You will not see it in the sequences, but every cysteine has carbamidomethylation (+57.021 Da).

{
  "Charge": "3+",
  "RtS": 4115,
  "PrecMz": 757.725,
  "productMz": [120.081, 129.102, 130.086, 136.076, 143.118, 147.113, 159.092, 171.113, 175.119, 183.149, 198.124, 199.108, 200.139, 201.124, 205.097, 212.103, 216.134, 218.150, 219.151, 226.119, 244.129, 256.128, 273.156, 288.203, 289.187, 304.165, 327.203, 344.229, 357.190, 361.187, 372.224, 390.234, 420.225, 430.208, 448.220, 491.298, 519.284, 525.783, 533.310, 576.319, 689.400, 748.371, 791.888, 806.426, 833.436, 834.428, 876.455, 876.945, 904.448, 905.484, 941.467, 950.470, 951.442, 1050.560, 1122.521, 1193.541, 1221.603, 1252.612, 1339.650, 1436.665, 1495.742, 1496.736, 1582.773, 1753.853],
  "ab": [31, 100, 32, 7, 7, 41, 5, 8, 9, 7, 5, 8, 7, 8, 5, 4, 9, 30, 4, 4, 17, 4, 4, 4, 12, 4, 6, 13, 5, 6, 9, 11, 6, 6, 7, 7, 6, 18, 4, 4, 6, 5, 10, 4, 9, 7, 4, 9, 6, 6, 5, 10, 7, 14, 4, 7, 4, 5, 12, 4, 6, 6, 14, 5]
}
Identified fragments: {"y1": 147.113, "y2": 218.150, "y3": 289.187, "y4": 390.234, "y9": 1050.560, "y9++": 525.783, "y11": 1252.612, "y12": 1339.650, "y14": 1495.742, "y14++": 748.371, "y15": 1582.773, "y15++": 791.888, "y18++": 950.470, "b2": 216.134, "b3": 273.156, "b4": 372.224, "b5": 519.284, "b6": 576.319, "b7": 689.400, "b13": 1221.603, "b17++": 876.945, "b18++": 941.467, "y1-H2O": 129.102, "y1-NH3": 130.086, "y2-H2O": 200.139, "y2-NH3": 201.124, "b2-H2O": 198.124, "b2-NH3": 199.108, "b3-NH3": 256.128, "a4": 344.229, "a5": 491.298, "GI-CO internal": 143.118, "GI internal": 171.113, "FG internal": 205.097, "SGV-H2O internal": 226.119, "SGV internal": 244.129, "GVF internal": 304.165, "GVFG internal": 361.187, "Imm-F": 120.081, "y2 M+1": 219.151, "y14 M+1": 1496.736}
Ranked matches:
* KSGVFGISGVSSDFRDIETAAK	0.99
Calculated monoisotopic mass: 2270.1543 Da | Matched intensity: 80% | Bonds covered: 15 of 21 | Protein match: Acetate kinase (ackA, Q73P66) | Location: 271-292 | Species: Treponema denticola | Precursor neutral mass: 2270.153 Da

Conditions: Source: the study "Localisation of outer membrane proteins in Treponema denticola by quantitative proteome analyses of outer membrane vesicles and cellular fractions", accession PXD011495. Sampled organism(s): Treponema denticola ATCC 35405. Enzyme used for proteolysis: trypsin. Spectra were acquired on Q Exactive.